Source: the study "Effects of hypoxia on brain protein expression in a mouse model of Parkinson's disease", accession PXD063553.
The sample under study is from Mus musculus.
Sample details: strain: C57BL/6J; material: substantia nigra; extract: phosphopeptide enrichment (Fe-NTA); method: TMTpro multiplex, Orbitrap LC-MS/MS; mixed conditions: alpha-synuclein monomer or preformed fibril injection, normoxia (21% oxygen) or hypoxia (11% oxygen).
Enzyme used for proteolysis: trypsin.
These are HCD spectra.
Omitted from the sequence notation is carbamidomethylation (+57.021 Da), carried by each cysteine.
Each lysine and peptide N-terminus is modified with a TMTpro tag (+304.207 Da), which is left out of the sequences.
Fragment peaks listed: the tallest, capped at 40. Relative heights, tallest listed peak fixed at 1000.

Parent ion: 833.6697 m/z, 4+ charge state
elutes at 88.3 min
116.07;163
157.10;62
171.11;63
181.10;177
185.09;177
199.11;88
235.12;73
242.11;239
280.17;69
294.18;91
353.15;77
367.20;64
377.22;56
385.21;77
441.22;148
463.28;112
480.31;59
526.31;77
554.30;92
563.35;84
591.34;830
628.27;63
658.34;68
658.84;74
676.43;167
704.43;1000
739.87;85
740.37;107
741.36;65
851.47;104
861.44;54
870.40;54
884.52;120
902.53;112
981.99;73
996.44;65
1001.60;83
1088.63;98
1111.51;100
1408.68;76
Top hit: GTQLPTVSPSPPVM[Oxidation]IPTVPHTEYIEGS[Phospho]P (leaning); or GTQLPTVSPS[Phospho]PPVM[Oxidation]IPTVPHTEYIEGSP (doubtful)
Too few site-determining ions to place the modification firmly.
Taxon: Mus musculus | Precursor neutral mass: 3330.650 Da
Ions assigned (best match):
ion	m/z
y(1)	116.07
b(2)	463.28
b(3)	591.34
b(4)	704.43
b(6)	902.53
b(7)	1001.60
b(8)	1088.63
y(2)-98	185.09
y(3)-98	242.11
y(10)-98	1111.51
y(13)-98	1408.68
b(6)-18	884.52
a(3)	563.35
a(4)	676.43
int. PT-28	171.11
int. PT-18	181.10
int. PT	199.11
int. PH	235.12
int. PPV	294.18
int. PTVS	385.21
int. PPVM[Oxidation]	441.22
int. PPVM[Oxidation]I	554.30
int. PHTEY	628.27
int. PHTEYI	741.36